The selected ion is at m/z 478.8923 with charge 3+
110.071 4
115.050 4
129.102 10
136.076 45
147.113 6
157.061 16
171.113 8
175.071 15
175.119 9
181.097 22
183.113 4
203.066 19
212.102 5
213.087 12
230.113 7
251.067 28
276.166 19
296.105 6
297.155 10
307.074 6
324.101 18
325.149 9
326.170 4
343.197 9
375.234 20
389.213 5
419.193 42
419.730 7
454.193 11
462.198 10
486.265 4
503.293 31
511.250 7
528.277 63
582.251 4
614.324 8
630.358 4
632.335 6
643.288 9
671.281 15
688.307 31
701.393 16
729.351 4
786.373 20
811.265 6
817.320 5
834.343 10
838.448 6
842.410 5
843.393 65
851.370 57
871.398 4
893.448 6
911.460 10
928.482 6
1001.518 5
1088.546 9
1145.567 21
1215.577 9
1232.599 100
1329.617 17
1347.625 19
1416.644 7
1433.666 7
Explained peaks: 1232.599 -> y11, 136.076 -> immonium Y, 1145.567 -> y10, 203.066 -> b2, 1347.625 -> y12, 1329.617 -> y12-H2O, 701.393 -> y6, 175.071 -> a2, 129.102 -> y1-H2O, 1215.577 -> y11-NH3, 1088.546 -> y9, 419.730 -> y7++, 147.113 -> y1, 838.448 -> y7, 389.213 -> y3, 1001.518 -> y8, 110.071 -> immonium H, 630.358 -> y5
Best hit: SDSGSYHAQINQK, probability 99%
Modifications: none; Mass error: +1.1 ppm; Share of listed intensity explained: 32%; Backbone bonds with an ion: 10 of 12; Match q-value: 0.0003; Protein match: T-lymphocyte surface antigen Ly-9 (Ly9, Q01965); Species: Mus musculus; Measured neutral mass: 1433.655 Da; Order not fixed by the main ion series: Q9-I10, N11-Q12

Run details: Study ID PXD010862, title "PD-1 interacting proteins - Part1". The sample was prepared from Mus musculus. Conditions of this sample: material: CD4+ effector T cells; extract: Strep-Tactin affinity purification of PD-1 complexes. Enzyme used for proteolysis: trypsin. Mass spectrometer: Orbitrap Fusion Lumos. Peaks come from MaxQuant's processed lists, in which most multiply charged fragments are given as 1+.